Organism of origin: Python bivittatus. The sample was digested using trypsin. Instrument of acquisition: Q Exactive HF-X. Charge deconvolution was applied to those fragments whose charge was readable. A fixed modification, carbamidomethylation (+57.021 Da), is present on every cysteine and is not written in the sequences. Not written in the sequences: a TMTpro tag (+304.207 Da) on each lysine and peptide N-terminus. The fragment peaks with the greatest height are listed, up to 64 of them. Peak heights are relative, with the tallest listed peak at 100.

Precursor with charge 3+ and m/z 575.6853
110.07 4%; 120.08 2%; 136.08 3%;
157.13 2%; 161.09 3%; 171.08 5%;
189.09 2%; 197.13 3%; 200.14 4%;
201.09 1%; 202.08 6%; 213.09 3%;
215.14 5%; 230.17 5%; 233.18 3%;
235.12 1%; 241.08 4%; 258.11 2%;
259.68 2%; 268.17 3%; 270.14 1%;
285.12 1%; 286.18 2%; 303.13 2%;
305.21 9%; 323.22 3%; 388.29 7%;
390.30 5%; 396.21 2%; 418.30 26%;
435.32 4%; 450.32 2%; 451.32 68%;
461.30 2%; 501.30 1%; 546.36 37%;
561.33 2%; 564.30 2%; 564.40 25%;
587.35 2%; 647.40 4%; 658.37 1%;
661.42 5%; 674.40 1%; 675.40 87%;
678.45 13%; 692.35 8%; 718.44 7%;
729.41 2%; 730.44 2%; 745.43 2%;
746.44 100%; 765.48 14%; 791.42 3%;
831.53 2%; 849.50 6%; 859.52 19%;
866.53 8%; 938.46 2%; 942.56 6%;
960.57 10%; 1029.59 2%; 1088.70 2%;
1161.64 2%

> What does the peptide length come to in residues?
Length: 10 residues.

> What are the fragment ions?
451.32 is y1+ +K, 564.40 is y2+ +L, 678.45 is y3+ +N, 765.48 is y4+ +S, 866.53 is y5+ +T, 418.30 is b1+ +L, 546.36 is b2+ +Q, 675.40 is b3+ +E, 746.44 is b4+ +A, 859.52 is b5+ +L, 960.57 is b6+ +T, 1161.64 is b8+ +SN, 661.42 is y3-NH3+, 849.50 is y5-NH3+, 658.37 is b3-NH3+, 729.41 is b4-NH3+, 942.56 is b6-H2O+, 1029.59 is b7-H2O+, 390.30 is a1+, 647.40 is a3+, 718.44 is a4+, 831.53 is a5+, 161.09 is internal TS-CO, 171.08 is internal TS-H2O, 189.09 is internal TS, 197.13 is internal LT-H2O, 201.09 is internal EA, 202.08 is internal SN, 215.14 is internal LT, 258.11 is internal QE, 268.17 is internal ALT-H2O, 285.12 is internal TSN-H2O, 286.18 is internal ALT, 303.13 is internal TSN, 305.21 is tag ion

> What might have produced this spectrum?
{"LQEALTSNLK": 0.99}

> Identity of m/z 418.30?
The peak at m/z 418.30 belongs to b1+, i.e. the first residue (L), charge 1+.

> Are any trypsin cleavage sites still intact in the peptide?
Zero missed sites.

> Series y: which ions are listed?
y1, y2, y3, y4 and y5.

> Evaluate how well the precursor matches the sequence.
Referenced to the computed m/z of 575.6849, the error is +0.7 ppm.